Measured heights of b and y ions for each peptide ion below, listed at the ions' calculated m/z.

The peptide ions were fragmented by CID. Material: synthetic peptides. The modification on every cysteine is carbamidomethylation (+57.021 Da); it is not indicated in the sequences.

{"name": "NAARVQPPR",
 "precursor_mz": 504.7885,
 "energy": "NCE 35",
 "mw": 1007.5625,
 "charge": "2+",
 "peakList": [[175.119, 25, "y1"], [186.087, 13, "b2"], [207.116, 1, "b4(2+)"], [249.145, 1, "y4(2+)"], [257.124, 12, "b3"], [272.172, 6, "y2"], [320.680, 5, "b6(2+)"], [369.206, 93, "b7(2+)"], [369.224, 93, "y3"], [376.730, 7, "y6(2+)"], [412.248, 11, "y7(2+)"], [413.226, 24, "b4"], [417.733, 7, "b8(2+)"], [447.767, 14, "y8(2+)"], [497.283, 90, "y4"], [512.294, 6, "b5"], [596.352, 49, "y5"], [640.353, 100, "b6"], [737.405, 4, "b7"], [752.453, 1, "y6"], [823.490, 1, "y7"], [834.458, 15, "b8"], [894.527, 1, "y8"]]}

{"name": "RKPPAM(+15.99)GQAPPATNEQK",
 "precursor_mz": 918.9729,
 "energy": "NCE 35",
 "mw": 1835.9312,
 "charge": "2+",
 "peakList": [[275.171, 1, "y2"], [285.203, 9, "b2"], [404.214, 1, "y3"], [518.257, 4, "y4"], [550.346, 8, "b5"], [574.306, 1, "b11(2+)"], [619.305, 13, "y5"], [690.342, 1, "y6"], [697.381, 3, "b6"], [717.370, 11, "b14(2+)"], [781.891, 14, "b15(2+)"], [787.394, 9, "y7"], [840.922, 4, "y16(2+)"], [845.920, 46, "b16(2+)"], [882.461, 13, "b8"], [884.447, 100, "y8"], [953.499, 90, "b9"], [955.484, 18, "y9"], [1050.551, 10, "b10"], [1140.564, 5, "y11"], [1218.641, 6, "b12"], [1287.600, 3, "y12"], [1319.689, 4, "b13"], [1358.637, 1, "y13"], [1433.732, 4, "b14"], [1455.690, 3, "y14"], [1552.742, 14, "y15"], [1562.774, 16, "b15"], [1680.837, 1, "y16"], [1690.833, 1, "b16"]]}

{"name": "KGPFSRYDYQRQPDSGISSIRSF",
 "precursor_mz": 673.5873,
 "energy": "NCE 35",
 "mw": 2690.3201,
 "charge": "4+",
 "peakList": [[205.113, 1, "y3(2+)"], [225.131, 1, "b6(3+)"], [253.118, 1, "y2"], [259.142, 1, "b5(2+)"], [261.655, 1, "y4(2+)"], [279.485, 1, "b7(3+)"], [283.176, 1, "b3"], [305.171, 1, "y5(2+)"], [317.828, 1, "b8(3+)"], [337.193, 1, "b6(2+)"], [348.687, 1, "y6(2+)"], [372.182, 1, "b9(3+)"], [405.229, 1, "y7(2+)"], [409.219, 2, "y3"], [418.724, 1, "b7(2+)"], [430.245, 1, "b4"], [476.238, 11, "b8(2+)"], [477.256, 5, "y9(2+)"], [509.588, 1, "b12(3+)"], [517.277, 1, "b5"], [522.303, 6, "y4"], [526.606, 1, "y14(3+)"], [534.770, 1, "y10(2+)"], [557.769, 1, "b9(2+)"], [580.960, 42, "y15(3+)"], [583.296, 1, "y11(2+)"], [609.292, 12, "b15(3+)"], [609.336, 12, "y5"], [619.303, 2, "y16(3+)"], [628.299, 11, "b16(3+)"], [665.994, 1, "b17(3+)"], [695.005, 4, "b18(3+)"], [696.367, 31, "y6"], [699.849, 2, "b11(2+)"], [724.015, 1, "b19(3+)"], [725.376, 1, "y13(2+)"], [754.701, 4, "y19(3+)"], [763.879, 1, "b12(2+)"], [789.405, 2, "y14(2+)"], [809.452, 2, "y7"], [812.405, 1, "b13(2+)"], [813.744, 1, "b21(3+)"], [836.441, 100, "b7"], [842.754, 1, "b22(3+)"], [855.082, 3, "y22(3+)"], [866.473, 2, "y8"], [869.918, 4, "b14(2+)"], [870.937, 37, "y15(2+)"], [913.434, 1, "b15(2+)"], [928.450, 3, "y16(2+)"], [941.945, 16, "b16(2+)"], [951.468, 1, "b8"], [953.505, 20, "y9"], [998.487, 6, "b17(2+)"], [1009.982, 2, "y17(2+)"], [1042.003, 1, "b18(2+)"], [1068.532, 1, "y10"], [1085.519, 1, "b19(2+)"], [1114.532, 1, "b9"], [1131.549, 1, "y19(2+)"], [1142.061, 1, "b20(2+)"], [1165.585, 1, "y11"], [1205.083, 1, "y20(2+)"], [1242.590, 1, "b10"], [1253.609, 1, "y21(2+)"], [1263.628, 1, "b22(2+)"], [1293.643, 1, "y12"], [1398.691, 1, "b11"], [1738.830, 1, "b14"]]}

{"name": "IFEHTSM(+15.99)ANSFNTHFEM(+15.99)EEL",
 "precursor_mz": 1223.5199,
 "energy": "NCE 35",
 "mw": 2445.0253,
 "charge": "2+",
 "peakList": [[390.187, 1, "y3"], [390.202, 1, "b3"], [527.261, 23, "b4"], [537.222, 17, "y4"], [567.748, 1, "b10(2+)"], [628.309, 46, "b5"], [641.282, 1, "b11(2+)"], [656.779, 1, "y10(2+)"], [666.265, 11, "y5"], [698.304, 4, "b12(2+)"], [700.295, 1, "y11(2+)"], [715.341, 21, "b6"], [748.827, 1, "b13(2+)"], [757.317, 1, "y12(2+)"], [813.333, 32, "y6"], [817.357, 9, "b14(2+)"], [862.376, 33, "b7"], [890.891, 16, "b15(2+)"], [909.869, 2, "y15(2+)"], [933.413, 47, "b8"], [950.392, 83, "y7"], [955.412, 58, "b16(2+)"], [960.393, 4, "y16(2+)"], [1028.922, 92, "y17(2+)"], [1028.930, 92, "b17(2+)"], [1047.456, 83, "b9"], [1051.440, 56, "y8"], [1134.488, 44, "b10"], [1165.483, 100, "y9"], [1166.978, 57, "y19(2+)"], [1281.557, 45, "b11"], [1312.551, 37, "y10"], [1395.600, 61, "b12"], [1399.583, 67, "y11"], [1496.647, 56, "b13"], [1513.626, 58, "y12"], [1584.663, 56, "y13"], [1633.706, 86, "b14"], [1731.699, 26, "y14"], [1780.775, 54, "b15"], [1818.731, 51, "y15"], [1909.817, 36, "b16"], [1919.779, 39, "y16"]]}

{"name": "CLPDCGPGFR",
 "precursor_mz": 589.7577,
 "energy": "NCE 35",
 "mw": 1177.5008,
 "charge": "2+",
 "peakList": [[175.119, 1, "y1"], [267.145, 1, "y5(2+)"], [274.122, 20, "b2"], [322.187, 1, "y2"], [347.160, 1, "y6(2+)"], [371.175, 1, "b3"], [379.209, 1, "y3"], [453.200, 41, "y8(2+)"], [476.262, 4, "y4"], [486.202, 2, "b4"], [509.742, 2, "y9(2+)"], [533.283, 6, "y5"], [646.232, 2, "b5"], [693.314, 6, "y6"], [703.254, 2, "b6"], [800.307, 1, "b7"], [808.341, 2, "y7"], [857.328, 1, "b8"], [905.393, 100, "y8"], [1004.396, 2, "b9"], [1018.477, 1, "y9"]]}

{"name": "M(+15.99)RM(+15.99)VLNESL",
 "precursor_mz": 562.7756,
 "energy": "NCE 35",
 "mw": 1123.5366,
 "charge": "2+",
 "peakList": [[219.134, 19, "y2"], [275.627, 1, "b4(2+)"], [304.144, 2, "b2"], [332.169, 2, "b5(2+)"], [348.177, 6, "y3"], [389.191, 8, "b6(2+)"], [451.179, 4, "b3"], [453.712, 28, "b7(2+)"], [462.219, 19, "y4"], [497.228, 100, "b8(2+)"], [550.248, 16, "b4"], [575.304, 6, "y5"], [663.332, 59, "b5"], [674.372, 2, "y6"], [777.375, 26, "b6"], [821.407, 2, "y7"], [906.417, 41, "b7"], [977.508, 1, "y8"], [993.449, 4, "b8"]]}

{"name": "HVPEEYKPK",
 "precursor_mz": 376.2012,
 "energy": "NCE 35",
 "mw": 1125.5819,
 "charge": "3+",
 "peakList": [[119.071, 1, "b2(2+)"], [122.586, 1, "y2(2+)"], [147.113, 7, "y1"], [167.597, 2, "b3(2+)"], [186.634, 1, "y3(2+)"], [232.119, 4, "b4(2+)"], [237.135, 93, "b2"], [244.166, 43, "y2"], [268.166, 100, "y4(2+)"], [296.640, 4, "b5(2+)"], [332.687, 10, "y5(2+)"], [334.187, 8, "b3"], [372.261, 1, "y3"], [378.172, 1, "b6(2+)"], [397.208, 2, "y6(2+)"], [442.219, 37, "b7(2+)"], [445.735, 95, "y7(2+)"], [463.230, 67, "b4"], [490.745, 15, "b8(2+)"], [495.269, 23, "y8(2+)"], [535.324, 50, "y4"], [592.273, 42, "b5"], [664.366, 15, "y5"], [755.336, 9, "b6"], [793.409, 3, "y6"], [883.431, 3, "b7"], [890.462, 1, "y7"]]}

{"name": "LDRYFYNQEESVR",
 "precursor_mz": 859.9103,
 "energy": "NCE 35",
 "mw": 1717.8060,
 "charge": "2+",
 "peakList": [[274.187, 1, "y2"], [361.219, 6, "y3"], [374.185, 1, "y6(2+)"], [385.219, 3, "b3"], [431.207, 1, "y7(2+)"], [490.262, 8, "y4"], [548.283, 1, "b4"], [550.762, 1, "b8(2+)"], [586.273, 1, "y9(2+)"], [615.283, 1, "b9(2+)"], [619.305, 2, "y5"], [695.351, 3, "b5"], [723.320, 1, "b11(2+)"], [745.855, 100, "y11(2+)"], [747.363, 6, "y6"], [772.854, 1, "b12(2+)"], [803.368, 2, "y12(2+)"], [861.406, 1, "y7"], [972.457, 4, "b7"], [1024.469, 12, "y8"], [1100.516, 4, "b8"], [1171.538, 10, "y9"], [1229.559, 10, "b9"], [1334.601, 13, "y10"], [1358.601, 9, "b10"], [1445.633, 2, "b11"], [1544.702, 4, "b12"]]}

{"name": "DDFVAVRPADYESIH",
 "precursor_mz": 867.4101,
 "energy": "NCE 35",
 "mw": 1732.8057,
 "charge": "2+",
 "peakList": [[269.161, 3, "y2"], [356.193, 8, "y3"], [378.130, 8, "b3"], [402.206, 1, "b7(2+)"], [417.685, 1, "y7(2+)"], [466.211, 1, "y8(2+)"], [477.198, 5, "b4"], [485.235, 3, "y4"], [486.251, 1, "b9(2+)"], [543.764, 1, "b10(2+)"], [544.262, 1, "y9(2+)"], [548.235, 7, "b5"], [593.796, 2, "y10(2+)"], [625.296, 1, "b11(2+)"], [629.315, 9, "y11(2+)"], [647.304, 5, "b6"], [648.299, 49, "y5"], [678.849, 3, "y12(2+)"], [689.817, 2, "b12(2+)"], [733.333, 6, "b13(2+)"], [752.383, 100, "y13(2+)"], [763.326, 5, "y6"], [789.875, 4, "b14(2+)"], [803.405, 32, "b7"], [809.897, 25, "y14(2+)"], [834.363, 3, "y7"], [900.457, 4, "b8"], [931.416, 20, "y8"], [971.495, 14, "b9"], [1086.521, 75, "b10"], [1087.517, 58, "y9"], [1186.585, 7, "y10"], [1249.585, 6, "b11"], [1257.622, 11, "y11"], [1356.691, 1, "y12"], [1378.627, 19, "b12"], [1465.659, 17, "b13"], [1503.759, 1, "y13"], [1578.743, 77, "b14"], [1618.786, 1, "y14"]]}

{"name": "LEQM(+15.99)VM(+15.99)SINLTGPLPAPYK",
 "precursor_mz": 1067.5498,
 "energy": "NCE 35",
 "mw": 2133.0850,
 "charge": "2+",
 "peakList": [[310.176, 1, "y2"], [371.193, 1, "b3"], [407.229, 42, "y3"], [472.266, 1, "y9(2+)"], [478.266, 2, "y4"], [518.228, 5, "b4"], [575.319, 42, "y5"], [585.830, 1, "y11(2+)"], [617.296, 10, "b5"], [685.888, 1, "y13(2+)"], [688.403, 1, "y6"], [759.405, 1, "y14(2+)"], [764.332, 12, "b6"], [785.456, 19, "y7"], [808.939, 1, "y15(2+)"], [842.477, 83, "y8"], [851.364, 6, "b7"], [882.457, 5, "y16(2+)"], [943.525, 50, "y9"], [946.486, 51, "y17(2+)"], [964.448, 31, "b8"], [1011.008, 2, "y18(2+)"], [1056.609, 20, "y10"], [1078.491, 4, "b9"], [1170.652, 100, "y11"], [1191.575, 26, "b10"], [1283.736, 17, "y12"], [1292.622, 25, "b11"], [1349.644, 7, "b12"], [1370.768, 36, "y13"], [1446.697, 1, "b13"], [1517.803, 34, "y14"], [1559.781, 25, "b14"], [1616.872, 15, "y15"], [1656.833, 1, "b15"], [1727.871, 41, "b16"], [1763.907, 4, "y16"]]}

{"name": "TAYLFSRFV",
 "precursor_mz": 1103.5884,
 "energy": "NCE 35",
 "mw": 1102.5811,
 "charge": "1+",
 "peakList": [[336.155, 7, "b3"], [421.256, 6, "y3"], [449.239, 7, "b4"], [508.288, 6, "y4"], [596.308, 8, "b5"], [655.356, 5, "y5"], [683.340, 3, "b6"], [768.440, 8, "y6"], [839.441, 100, "b7"], [931.504, 7, "y7"], [986.509, 24, "b8"], [1002.541, 10, "y8"]]}

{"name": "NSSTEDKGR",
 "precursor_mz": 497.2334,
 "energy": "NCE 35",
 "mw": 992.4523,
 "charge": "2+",
 "peakList": [[175.119, 8, "y1"], [202.082, 29, "b2"], [232.140, 12, "y2"], [238.135, 1, "y4(2+)"], [289.114, 4, "b3"], [302.656, 4, "y5(2+)"], [353.180, 9, "y6(2+)"], [360.235, 83, "y3"], [390.162, 4, "b4"], [396.696, 100, "y7(2+)"], [410.178, 3, "b8(2+)"], [440.212, 92, "y8(2+)"], [475.262, 44, "y4"], [519.205, 3, "b5"], [604.305, 29, "y5"], [634.231, 30, "b6"], [705.353, 60, "y6"], [762.326, 1, "b7"], [792.385, 65, "y7"], [819.348, 6, "b8"], [879.417, 9, "y8"]]}

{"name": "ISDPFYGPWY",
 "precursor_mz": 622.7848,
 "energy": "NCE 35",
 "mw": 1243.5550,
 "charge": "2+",
 "peakList": [[182.081, 2, "y1"], [201.123, 1, "b2"], [316.150, 3, "b3"], [368.160, 3, "y2"], [413.203, 1, "b4"], [465.213, 5, "y3"], [522.235, 100, "y4"], [560.271, 31, "b5"], [685.298, 35, "y5"], [723.335, 89, "b6"], [780.356, 5, "b7"], [832.366, 2, "y6"], [877.409, 1, "b8"], [929.419, 6, "y7"], [1044.446, 1, "y8"], [1063.488, 11, "b9"], [1131.478, 1, "y9"]]}